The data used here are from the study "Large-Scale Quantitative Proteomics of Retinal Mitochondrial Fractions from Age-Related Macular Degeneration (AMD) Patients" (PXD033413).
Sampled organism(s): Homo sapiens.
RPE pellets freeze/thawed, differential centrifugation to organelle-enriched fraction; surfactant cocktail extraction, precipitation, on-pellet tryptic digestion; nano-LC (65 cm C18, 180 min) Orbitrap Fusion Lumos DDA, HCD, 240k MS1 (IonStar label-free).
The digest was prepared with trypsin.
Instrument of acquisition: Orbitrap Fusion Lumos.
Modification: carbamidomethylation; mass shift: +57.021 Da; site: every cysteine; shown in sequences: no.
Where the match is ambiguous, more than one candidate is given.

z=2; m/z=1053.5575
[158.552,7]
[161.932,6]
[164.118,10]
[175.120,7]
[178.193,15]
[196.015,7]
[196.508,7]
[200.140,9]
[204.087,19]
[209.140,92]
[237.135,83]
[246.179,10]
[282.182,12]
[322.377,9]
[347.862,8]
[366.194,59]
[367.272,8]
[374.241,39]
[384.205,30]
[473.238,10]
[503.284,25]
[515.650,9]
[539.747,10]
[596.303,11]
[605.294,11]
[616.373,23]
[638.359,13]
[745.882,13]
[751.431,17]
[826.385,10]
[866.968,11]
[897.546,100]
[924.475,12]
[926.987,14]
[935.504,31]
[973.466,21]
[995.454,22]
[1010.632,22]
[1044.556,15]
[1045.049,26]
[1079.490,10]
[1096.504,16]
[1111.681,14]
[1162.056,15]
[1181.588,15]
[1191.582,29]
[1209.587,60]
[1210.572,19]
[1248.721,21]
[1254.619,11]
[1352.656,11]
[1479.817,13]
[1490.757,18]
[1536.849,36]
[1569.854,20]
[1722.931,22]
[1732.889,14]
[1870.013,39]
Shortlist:
1. HVFWGSGSHTLPALLENLK 0.99
Precursor mass error: -2.5 ppm | Matched intensity: 76% | Bond coverage: 11 of 18 | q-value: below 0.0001 | Source protein: Transferrin receptor protein 1 (TFRC, P02786) | Location: 699-717 | Order not fixed by the main ion series: H1-V2, S6-S8, P12-L14, N17-K19
Peaks accounted for: 374.241 [y(3)+], 503.284 [y(4)+], 616.373 [y(5)+], 897.546 [y(8)+], 1010.632 [y(9)+], 1111.681 [y(10)+], 1248.721 [y(11)+], 1479.817 [y(14)+], 1536.849 [y(15)+], 1722.931 [y(16)+], 1870.013 [y(17)+], 935.504 [y(17)++], 237.135 [b(2)+], 384.205 [b(3)+], 995.454 [b(9)+], 1096.504 [b(10)+], 1209.587 [b(11)+], 605.294 [b(11)++], 1490.757 [b(14)+], 745.882 [b(14)++], 1732.889 [b(16)+], 926.987 [y(17)-NH3++], 366.194 [b(3)-H2O+], 539.747 [b(10)-H2O++], 1191.582 [b(11)-H2O+], 596.303 [b(11)-H2O++], 209.140 [a(2)+], 1181.588 [a(11)+], 1044.556 [precursor-H2O++], 1045.049 [precursor-NH3++], 282.182 [internal-LPA], 638.359 [internal-PALLEN]